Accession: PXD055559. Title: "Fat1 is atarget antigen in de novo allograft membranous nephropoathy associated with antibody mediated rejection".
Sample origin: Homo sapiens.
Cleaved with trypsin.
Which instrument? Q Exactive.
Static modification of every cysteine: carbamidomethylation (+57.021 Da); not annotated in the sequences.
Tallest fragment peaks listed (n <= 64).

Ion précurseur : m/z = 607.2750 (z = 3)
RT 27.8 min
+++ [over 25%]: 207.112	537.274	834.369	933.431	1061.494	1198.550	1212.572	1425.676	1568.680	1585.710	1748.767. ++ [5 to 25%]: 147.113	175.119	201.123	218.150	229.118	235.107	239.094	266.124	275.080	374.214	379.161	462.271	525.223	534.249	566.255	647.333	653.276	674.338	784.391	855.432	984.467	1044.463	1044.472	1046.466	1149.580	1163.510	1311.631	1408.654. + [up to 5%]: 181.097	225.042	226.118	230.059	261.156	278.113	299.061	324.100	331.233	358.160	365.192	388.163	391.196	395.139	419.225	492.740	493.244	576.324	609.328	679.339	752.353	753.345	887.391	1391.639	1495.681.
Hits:
1. AYCNIHQVCHYAQR: 99%
Mods: only the fixed ones
Elemental formula: C77H114N26O22S2
Monoisotopic mass: 1818.8042 Da
Precursor mass error: -0.6 ppm
Share of listed intensity explained: 69%
Backbone bonds with an ion: 12 of 13
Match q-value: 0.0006
Source protein: Collagen alpha-4(IV) chain (COL4A4, P53420)
Protein positions: 1523-1536
Observed mass: 1818.803 Da
Termini: one end was not made by the enzyme
Residues the ladder does not order: A12-Q13
Interpreted peaks:
| m/z | ion |
|---|---|
| 175.12 | y1 |
| 207.11 | a2 |
| 235.11 | b2 |
| 266.12 | internal HQ |
| 275.08 | internal CN |
| 324.10 | internal YC |
| 365.19 | internal NIH |
| 374.21 | y3 |
| 388.16 | internal CNI |
| 395.14 | b3 |
| 525.22 | internal CNIH |
| 537.27 | y4 |
| 674.34 | y5 |
| 834.37 | y6 |
| 887.39 | b7 |
| 933.43 | y7 |
| 1044.47 | y8-17 |
| 1061.49 | y8 |
| 1198.55 | y9 |
| 1311.63 | y10 |
| 1408.65 | y11-17 |
| 1425.68 | y11 |
| 1568.68 | y12-17 |
| 1585.71 | y12 |
| 1748.77 | y13 |